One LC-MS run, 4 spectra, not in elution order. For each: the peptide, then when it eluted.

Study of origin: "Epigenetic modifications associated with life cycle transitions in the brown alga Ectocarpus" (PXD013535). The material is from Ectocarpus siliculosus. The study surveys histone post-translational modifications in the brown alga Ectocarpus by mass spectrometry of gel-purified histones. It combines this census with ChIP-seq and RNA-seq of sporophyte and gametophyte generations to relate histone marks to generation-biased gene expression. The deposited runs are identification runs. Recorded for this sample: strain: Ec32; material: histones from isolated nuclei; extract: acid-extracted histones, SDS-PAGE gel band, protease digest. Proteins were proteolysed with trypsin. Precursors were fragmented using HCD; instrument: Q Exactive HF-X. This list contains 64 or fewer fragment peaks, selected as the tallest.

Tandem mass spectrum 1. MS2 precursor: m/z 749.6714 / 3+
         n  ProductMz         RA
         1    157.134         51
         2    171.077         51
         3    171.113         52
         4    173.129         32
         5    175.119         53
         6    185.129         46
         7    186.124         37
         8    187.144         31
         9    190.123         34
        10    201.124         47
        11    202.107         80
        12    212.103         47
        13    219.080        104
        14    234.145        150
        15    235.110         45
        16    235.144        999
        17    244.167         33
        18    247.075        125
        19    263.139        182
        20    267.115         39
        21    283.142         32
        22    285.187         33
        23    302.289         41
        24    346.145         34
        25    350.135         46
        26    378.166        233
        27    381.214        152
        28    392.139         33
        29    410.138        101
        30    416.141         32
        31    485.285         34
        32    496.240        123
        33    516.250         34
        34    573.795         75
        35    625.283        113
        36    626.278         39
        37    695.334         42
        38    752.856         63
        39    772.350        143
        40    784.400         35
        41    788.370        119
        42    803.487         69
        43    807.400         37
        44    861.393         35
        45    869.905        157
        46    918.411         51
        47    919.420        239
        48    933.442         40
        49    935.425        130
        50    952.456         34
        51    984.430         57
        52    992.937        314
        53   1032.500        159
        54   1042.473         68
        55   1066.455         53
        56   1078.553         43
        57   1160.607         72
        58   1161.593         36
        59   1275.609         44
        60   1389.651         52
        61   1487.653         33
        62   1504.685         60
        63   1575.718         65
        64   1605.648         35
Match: YVDMYADNDKLFFEDFSK
Estimated probability: 99%
Peaks accounted for: 234.145 y2, 381.214 y3, 496.240 y4, 625.283 y5, 772.350 y6, 919.420 y7, 1032.500 y8, 1160.607 y9, 1275.609 y10, 1389.651 y11, 695.334 y11²⁺, 1504.685 y12, 752.856 y12²⁺, 1575.718 y13, 788.370 y13²⁺, 869.905 y14²⁺, 935.425 y15²⁺, 992.937 y16²⁺, 1042.473 y17²⁺, 263.139 b2, 378.166 b3, 1487.653 y12-NH3, 861.393 y14-NH3²⁺, 984.430 y16-NH3²⁺, 235.144 a2, 219.080 int DM-CO, 235.110 int YA, 247.075 int DM, 346.145 int VDM, 350.135 int YAD, 410.138 int DMY, 416.141 int ADND
RT (min): 78.6

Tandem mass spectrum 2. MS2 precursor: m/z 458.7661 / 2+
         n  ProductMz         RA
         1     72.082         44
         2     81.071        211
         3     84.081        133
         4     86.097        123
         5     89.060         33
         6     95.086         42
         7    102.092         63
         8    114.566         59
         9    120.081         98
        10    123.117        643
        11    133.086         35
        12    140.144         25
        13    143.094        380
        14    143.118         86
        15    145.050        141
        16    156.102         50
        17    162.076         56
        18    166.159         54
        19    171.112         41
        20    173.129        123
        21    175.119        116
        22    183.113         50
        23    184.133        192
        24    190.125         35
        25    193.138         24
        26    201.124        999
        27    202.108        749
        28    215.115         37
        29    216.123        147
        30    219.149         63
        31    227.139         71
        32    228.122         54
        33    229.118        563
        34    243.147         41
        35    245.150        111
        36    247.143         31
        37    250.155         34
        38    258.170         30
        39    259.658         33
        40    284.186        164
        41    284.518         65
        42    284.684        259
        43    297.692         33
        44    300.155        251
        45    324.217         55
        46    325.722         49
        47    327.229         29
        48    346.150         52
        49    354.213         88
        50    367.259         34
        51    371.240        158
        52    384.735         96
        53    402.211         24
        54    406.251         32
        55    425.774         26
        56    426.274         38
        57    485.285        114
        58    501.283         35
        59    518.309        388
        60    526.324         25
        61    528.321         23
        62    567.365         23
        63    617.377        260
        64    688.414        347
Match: DLAVFPVR
Estimated probability: 99%
Peaks accounted for: 175.119 y1, 371.240 y3, 518.309 y4, 259.658 y4²⁺, 617.377 y5, 688.414 y6, 229.118 b2, 300.155 b3, 354.213 y3-NH3, 501.283 y4-NH3, 201.124 a2, 143.118 int AV-CO, 171.112 int AV, 219.149 int VF-CO, 247.143 int VF, 72.082 imm V, 86.097 imm L/I, 120.081 imm F
RT (min): 67.0

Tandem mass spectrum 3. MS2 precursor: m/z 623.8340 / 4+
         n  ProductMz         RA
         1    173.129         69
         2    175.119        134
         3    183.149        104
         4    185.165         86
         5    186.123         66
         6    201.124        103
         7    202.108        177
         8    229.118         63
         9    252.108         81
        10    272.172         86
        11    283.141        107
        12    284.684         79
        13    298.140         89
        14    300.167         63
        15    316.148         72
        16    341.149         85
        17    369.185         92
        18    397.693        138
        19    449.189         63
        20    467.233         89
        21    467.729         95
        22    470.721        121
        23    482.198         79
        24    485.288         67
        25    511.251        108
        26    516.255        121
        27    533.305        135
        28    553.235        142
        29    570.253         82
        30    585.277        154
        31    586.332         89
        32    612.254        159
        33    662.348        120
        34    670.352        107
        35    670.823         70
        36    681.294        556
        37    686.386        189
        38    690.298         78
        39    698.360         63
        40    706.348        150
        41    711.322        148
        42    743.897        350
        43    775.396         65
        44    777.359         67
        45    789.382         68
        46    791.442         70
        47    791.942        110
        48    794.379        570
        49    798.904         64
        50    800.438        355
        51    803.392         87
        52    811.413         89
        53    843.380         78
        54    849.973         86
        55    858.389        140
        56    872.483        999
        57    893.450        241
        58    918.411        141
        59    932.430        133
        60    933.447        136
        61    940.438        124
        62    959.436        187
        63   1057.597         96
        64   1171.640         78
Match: NHETAQLVLDSLNGKPIEGTSLR
Estimated probability: 99%
Peaks accounted for: 175.119 y1, 533.305 y5, 662.348 y6, 872.483 y8, 1057.597 y10, 1171.640 y11, 586.332 y11²⁺, 686.386 y13²⁺, 743.897 y14²⁺, 800.438 y15²⁺, 849.973 y16²⁺, 252.108 b2, 482.198 b4, 553.235 b5, 681.294 b6, 341.149 b6²⁺, 794.379 b7, 397.693 b7²⁺, 893.450 b8, 791.442 y15-H2O²⁺, 777.359 b7-NH3, 173.129 int SL-CO, 186.123 int GK, 201.124 int SL, 229.118 int LD, 298.140 int LDS-H2O, 300.167 int NGK, 316.148 int LDS, 791.942 y15-H2O²⁺+i
RT (min): 61.8

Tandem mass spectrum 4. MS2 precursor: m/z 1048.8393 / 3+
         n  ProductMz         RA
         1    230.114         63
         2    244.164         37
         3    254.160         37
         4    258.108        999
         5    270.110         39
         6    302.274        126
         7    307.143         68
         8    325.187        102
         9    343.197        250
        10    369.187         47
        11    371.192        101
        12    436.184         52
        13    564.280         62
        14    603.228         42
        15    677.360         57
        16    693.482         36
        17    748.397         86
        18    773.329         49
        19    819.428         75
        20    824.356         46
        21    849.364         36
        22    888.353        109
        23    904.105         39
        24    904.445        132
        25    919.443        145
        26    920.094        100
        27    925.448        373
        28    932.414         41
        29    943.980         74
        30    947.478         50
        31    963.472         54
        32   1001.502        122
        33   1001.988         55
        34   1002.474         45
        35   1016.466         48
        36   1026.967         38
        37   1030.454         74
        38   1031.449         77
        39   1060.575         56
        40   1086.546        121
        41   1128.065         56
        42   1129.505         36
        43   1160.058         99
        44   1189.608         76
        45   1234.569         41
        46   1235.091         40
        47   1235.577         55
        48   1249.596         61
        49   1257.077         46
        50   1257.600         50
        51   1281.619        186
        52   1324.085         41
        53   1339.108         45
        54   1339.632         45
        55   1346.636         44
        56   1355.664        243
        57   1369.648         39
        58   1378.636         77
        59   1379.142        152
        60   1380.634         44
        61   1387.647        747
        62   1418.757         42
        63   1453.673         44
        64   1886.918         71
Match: ADAIPDGWM[Oxidation]GLDNGPEATKEIQAALKEC[Carbamidomethyl]K
Estimated probability: 99%
Peaks accounted for: 307.143 y2, 436.184 y3, 564.280 y4, 677.360 y5, 748.397 y6, 819.428 y7, 947.478 y8, 1060.575 y9, 1189.608 y10, 1418.757 y12, 1886.918 y17, 943.980 y17²⁺, 1001.502 y18²⁺, 1086.546 y20²⁺, 1160.058 y21²⁺, 1281.619 y23²⁺, 1339.108 y24²⁺, 1387.647 y25²⁺, 258.108 b3, 371.192 b4, 1234.569 b24²⁺, 1128.065 y21-CH4SO²⁺, 1378.636 y25-H2O²⁺, 1379.142 y25-NH3²⁺, 1346.636 b26-NH3²⁺, 230.114 a3, 343.197 a4
RT (min): 74.3